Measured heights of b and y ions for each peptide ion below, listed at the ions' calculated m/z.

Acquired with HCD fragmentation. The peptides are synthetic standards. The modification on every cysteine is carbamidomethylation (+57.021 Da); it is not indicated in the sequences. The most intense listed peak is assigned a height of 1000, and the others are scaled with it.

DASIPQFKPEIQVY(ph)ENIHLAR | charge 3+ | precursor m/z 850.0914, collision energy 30
```text
175.119 (70) y1
187.071 (190) b2
246.156 (70) y2
248.653 (20) y4^2
274.103 (660) b3
359.240 (70) y3
387.187 (40) b4
496.299 (130) y4
548.253 (40) y8^2
597.787 (70) y9^2
609.383 (30) y5
661.816 (20) y10^2
723.426 (90) y6
727.388 (80) b13^2
831.406 (180) y13^2
852.469 (70) y7
895.453 (180) y14^2
968.988 (160) y15^2
1081.543 (1000) y17^2
1095.498 (130) y8
1138.085 (30) y18^2
1194.567 (90) y9
1661.805 (120) y13
```

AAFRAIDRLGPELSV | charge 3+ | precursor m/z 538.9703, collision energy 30
```text
118.086 (160) y1
205.118 (270) y2
451.254 (10) b8^2
536.307 (50) b10^2
584.833 (20) b11^2
585.330 (20) y11^2
649.354 (1000) b12^2
705.896 (580) b13^2
745.399 (40) b7
749.412 (500) b14^2
```

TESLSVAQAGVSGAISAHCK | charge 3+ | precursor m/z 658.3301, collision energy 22
```text
231.098 (333) b2
318.130 (93) b3
431.214 (27) b4
518.246 (27) b5
543.772 (27) y11^2
579.290 (27) y12^2
602.271 (40) y5
643.320 (80) y13^2
678.838 (347) y14^2
728.372 (187) y15^2
771.888 (533) y16^2
786.393 (27) y7
828.430 (173) y17^2
843.414 (27) y8
871.946 (1000) y18^2
930.446 (53) y9
936.468 (27) y19^2
1086.536 (27) y11
```

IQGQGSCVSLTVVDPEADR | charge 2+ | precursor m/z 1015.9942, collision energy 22
```text
175.119 (45) y1
242.150 (136) b2
427.230 (91) b4
587.278 (1000) y5
702.305 (682) y6
801.374 (455) y7
830.383 (227) b8
895.423 (773) y17^2
900.442 (364) y8
917.415 (136) b9
959.452 (182) y18^2
1001.490 (500) y9
1030.499 (182) b10
1114.574 (136) y10
1131.546 (182) b11
1201.606 (500) y11
1230.615 (136) b12
1300.674 (182) y12
1329.683 (364) b13
1444.710 (500) b14
1460.705 (91) y13
1547.737 (45) y14
1604.758 (227) y15
1789.839 (136) y17
```

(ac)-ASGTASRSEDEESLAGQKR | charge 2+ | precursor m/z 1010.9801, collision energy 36
```text
175.119 (1000) y1
201.087 (40) b2
258.108 (90) b3
303.214 (110) y2
359.156 (170) b4
430.193 (60) b5
431.272 (50) y3
488.294 (180) y4
517.225 (40) b6
559.331 (160) y5
672.415 (90) y6
673.326 (150) b7
674.821 (20) y12^2
675.276 (20) b13^2
752.871 (40) y13^2
759.447 (340) y7
796.387 (40) y14^2
831.906 (20) y15^2
882.430 (20) y16^2
888.490 (180) y8
889.401 (150) b9
910.940 (40) y17^2
923.924 (20) b18^2
954.456 (40) y18^2
1004.428 (920) b10
1017.532 (760) y9
1132.559 (160) y10
1133.471 (120) b11
1261.602 (60) y11
1262.513 (150) b12
1348.634 (200) y12
1462.629 (60) b14
1533.666 (60) b15
1590.688 (40) b16
1718.746 (20) b17
1846.841 (90) b18
```

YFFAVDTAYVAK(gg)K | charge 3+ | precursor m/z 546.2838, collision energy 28
```text
147.113 (210) y1
280.182 (80) y4^2
311.139 (370) b2
361.713 (190) y5^2
389.251 (350) y2
458.207 (130) b3
460.288 (980) y3
529.245 (160) b4
559.356 (760) y4
590.322 (40) y10^2
628.313 (100) b5
663.856 (170) y11^2
722.420 (1000) y5
743.340 (140) b6
793.457 (210) y6
844.388 (140) b7
894.504 (190) y7
915.425 (170) b8
1009.531 (220) y8
1108.600 (100) y9
```

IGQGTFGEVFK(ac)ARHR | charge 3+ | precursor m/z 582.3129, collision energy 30
```text
171.113 (80) b2
175.119 (80) y1
299.171 (70) b3
312.178 (30) y2
428.749 (20) y6^2
478.283 (70) y7^2
542.804 (50) y8^2
571.315 (310) y9^2
644.849 (270) y10^2
695.373 (190) y11^2
723.884 (840) y12^2
787.913 (180) y13^2
816.424 (1000) y14^2
```

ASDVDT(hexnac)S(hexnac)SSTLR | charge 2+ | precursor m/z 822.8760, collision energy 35
```text
175.119 (1000) y1
274.103 (380) b3
288.203 (280) y2
389.251 (260) y3
476.283 (130) y4
563.315 (320) y5
853.426 (120) y6
1157.553 (110) y7
```

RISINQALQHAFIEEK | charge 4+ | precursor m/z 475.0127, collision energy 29
```text
147.113 (190) y1
270.192 (280) b2
276.155 (280) y2
292.679 (120) b5^2
356.709 (90) b6^2
357.224 (1000) b3
405.198 (130) y3
437.227 (350) y7^2
470.309 (910) b4
501.256 (200) y8^2
518.282 (110) y4
557.798 (770) y9^2
584.352 (480) b5
593.317 (580) y10^2
657.346 (50) y11^2
665.350 (260) y5
712.410 (120) b6
714.367 (150) y12^2
736.388 (310) y6
873.446 (390) y7
1001.505 (100) y8
```

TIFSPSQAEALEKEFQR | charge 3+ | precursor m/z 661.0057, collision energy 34
```text
175.119 (80) y1
215.139 (480) b2
303.178 (30) y2
354.195 (10) y5^2
362.207 (60) b3
449.239 (10) b4
450.246 (140) y3
510.777 (30) y8^2
575.299 (30) y9^2
579.289 (130) y4
610.817 (80) y10^2
674.846 (110) y11^2
707.383 (310) y5
718.362 (250) y12^2
766.889 (1000) y13^2
810.405 (330) y14^2
836.426 (230) y6
883.939 (300) y15^2
949.510 (190) y7
1020.547 (270) y8
1149.590 (240) y9
1220.627 (240) y10
1348.686 (50) y11
1435.718 (80) y12
1532.770 (40) y13
```

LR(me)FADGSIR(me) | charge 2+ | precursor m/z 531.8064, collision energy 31
```text
189.135 (610) y1
284.208 (70) b2
302.219 (110) y2
381.201 (20) b7^2
446.272 (1000) y4
475.264 (40) y8^2
502.314 (40) b4
561.299 (140) y5
617.341 (990) b5
632.336 (190) y6
674.362 (40) b6
761.394 (290) b7
779.405 (670) y7
874.478 (330) b8
```

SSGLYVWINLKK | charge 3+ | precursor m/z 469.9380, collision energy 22
```text
147.113 (30) y1
175.071 (220) b2
232.093 (30) b3
275.208 (10) y2
308.213 (10) y5^2
345.177 (20) b4
401.253 (40) y6^2
450.787 (50) y7^2
502.335 (70) y4
508.240 (30) b5
532.319 (230) y8^2
588.861 (70) y9^2
607.309 (20) b6
615.419 (80) y5
617.371 (1000) y10^2
660.887 (290) y11^2
801.498 (120) y6
900.567 (40) y7
1063.630 (20) y8
```

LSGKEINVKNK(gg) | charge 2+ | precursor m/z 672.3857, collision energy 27
```text
261.156 (580) y1
375.199 (750) y2
503.294 (660) y3
515.282 (580) b5
543.817 (310) y8^2
572.328 (990) y9^2
602.362 (330) y4
615.844 (1000) y10^2
628.366 (500) b6
716.405 (820) y5
742.409 (150) b7
829.489 (580) y6
841.478 (630) b8
958.532 (670) y7
969.573 (420) b9
1083.616 (300) b10
```